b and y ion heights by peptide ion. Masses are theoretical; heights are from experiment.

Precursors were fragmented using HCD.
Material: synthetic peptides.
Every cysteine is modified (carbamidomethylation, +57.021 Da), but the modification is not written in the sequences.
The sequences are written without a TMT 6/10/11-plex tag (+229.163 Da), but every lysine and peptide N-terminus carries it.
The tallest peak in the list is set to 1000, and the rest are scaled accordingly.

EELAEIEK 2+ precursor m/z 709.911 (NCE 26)
1060.609 ... 420 (y7+)
1043.546 ... 690 (b7+)
931.566 ... 670 (y6+)
914.503 ... 520 (b6+)
818.482 ... 910 (y5+)
801.419 ... 870 (b5+)
747.445 ... 460 (y4+)
672.377 ... 640 (b4+)
618.402 ... 640 (y3+)
601.339 ... 710 (b3+)
505.318 ... 550 (y2+)
488.255 ... 1000 (b2+)
376.276 ... 850 (y1+)
359.213 ... 750 (b1+)

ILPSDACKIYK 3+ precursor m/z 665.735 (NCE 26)
826.976 ... 470 (y10++)
826.487 ... 60 (b6+)
810.465 ... 90 (b10++)
770.434 ... 790 (y9++)
755.450 ... 440 (b5+)
728.934 ... 130 (b9++)
721.908 ... 20 (y8++)
678.391 ... 20 (y7++)
672.391 ... 120 (b8++)
652.423 ... 70 (y3+)
640.423 ... 10 (b4+)
620.878 ... 1000 (y6++)
585.359 ... 40 (y5++)
539.339 ... 100 (y2+)
505.344 ... 30 (y4++)
456.338 ... 350 (b2+)
376.276 ... 90 (y1+)
343.254 ... 270 (b1+)

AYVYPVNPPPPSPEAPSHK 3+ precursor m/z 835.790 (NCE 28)
1469.795 ... 20 (y12+)
1372.742 ... 130 (y11+)
1275.689 ... 170 (y10+)
1178.637 ... 80 (y9+)
1133.619 ... 30 (b8+)
1081.584 ... 20 (y8+)
1036.567 ... 470 (b7+)
994.552 ... 100 (y7+)
922.524 ... 150 (b6+)
823.455 ... 20 (b5+)
792.423 ... 20 (y13++)
768.457 ... 40 (y5+)
735.401 ... 1000 (y12++)
726.402 ... 470 (b4+)
697.419 ... 90 (y4+)
686.875 ... 310 (y11++)
638.348 ... 310 (y10++)
589.822 ... 20 (y9++)
563.339 ... 150 (b3+)
497.780 ... 50 (y7++)
464.271 ... 30 (b2+)
384.732 ... 10 (y5++)
376.276 ... 20 (y1+)
349.213 ... 20 (y4++)
301.207 ... 20 (b1+)

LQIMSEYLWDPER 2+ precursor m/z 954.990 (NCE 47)
1094.575 ... 20 (b7+)
931.512 ... 90 (b6+)
802.469 ... 80 (b5+)
715.437 ... 90 (b4+)
584.397 ... 190 (b3+)
516.241 ... 10 (y4+)
471.313 ... 540 (b2+)
401.214 ... 1000 (y3+)
343.254 ... 400 (b1+)
304.162 ... 50 (y2+)
175.119 ... 750 (y1+)

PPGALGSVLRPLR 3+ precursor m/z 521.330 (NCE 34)
1235.758 ... 70 (y12+)
908.540 ... 100 (b8+)
809.472 ... 150 (b7+)
722.440 ... 200 (b6+)
694.435 ... 920 (b12++)
665.418 ... 250 (b5+)
654.441 ... 60 (y5+)
618.383 ... 930 (y12++)
589.366 ... 330 (b10++)
569.856 ... 70 (y11++)
552.334 ... 1000 (b4+)
541.357 ... 60 (y4+)
505.827 ... 60 (y9++)
481.297 ... 180 (b3+)
449.285 ... 60 (y8++)
420.774 ... 60 (y7++)
385.256 ... 410 (y3+)
327.223 ... 40 (b1+)
288.203 ... 40 (y2+)
175.119 ... 800 (y1+)

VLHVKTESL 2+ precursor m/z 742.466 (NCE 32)
1155.693 ... 530 (y8+)
1042.609 ... 560 (y7+)
905.551 ... 430 (y6+)
806.482 ... 490 (y5+)
676.919 ... 510 (b8++)
633.403 ... 1000 (b7++)
579.382 ... 470 (b3+)
578.350 ... 180 (y8++)
568.881 ... 340 (b6++)
521.808 ... 110 (y7++)
518.358 ... 510 (b5++)
442.323 ... 640 (b2+)
329.239 ... 750 (b1+)